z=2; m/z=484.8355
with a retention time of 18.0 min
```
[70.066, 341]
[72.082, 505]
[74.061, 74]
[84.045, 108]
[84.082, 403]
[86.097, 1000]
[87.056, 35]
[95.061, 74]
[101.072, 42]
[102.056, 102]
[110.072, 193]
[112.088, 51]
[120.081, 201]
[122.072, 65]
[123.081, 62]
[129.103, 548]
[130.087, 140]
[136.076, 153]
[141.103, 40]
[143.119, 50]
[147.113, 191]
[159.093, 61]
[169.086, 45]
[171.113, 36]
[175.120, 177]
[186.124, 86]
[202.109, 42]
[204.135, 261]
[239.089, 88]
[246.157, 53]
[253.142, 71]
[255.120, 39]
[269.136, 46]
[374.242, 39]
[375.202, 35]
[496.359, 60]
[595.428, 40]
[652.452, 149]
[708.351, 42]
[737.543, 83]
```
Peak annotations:
y1 147.113
y2 204.135
y4 374.242
b4 496.359
b5 595.428
b6 652.452
y1-18 129.103
y1-17 130.087
y2-18 186.124
internal-GL-28 143.119
internal-GL 171.113
immonium V 72.082
immonium K-17 84.082
immonium L/I 86.097
immonium R-17 112.088
Rank 1: RIILVGLGK
Estimated confidence: 99%
Modifications: none
Chemical formula: C45H85N13O10
Calculated monoisotopic mass: 967.6542 Da
Error: +2.3 ppm
Backbone bonds with an ion: 5 of 8
Protein match: Probable cytosol aminopeptidase (pepA, A0A0K2G6Y2)
Location: 76-84
Species: Nitrospira moscoviensis
Observed mass: 967.656 Da
Order not shown by the fragments: R1-L4

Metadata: The specimen is from Nitrospira moscoviensis. The protein sample was treated with trypsin for digestion. Acquired on Q Exactive.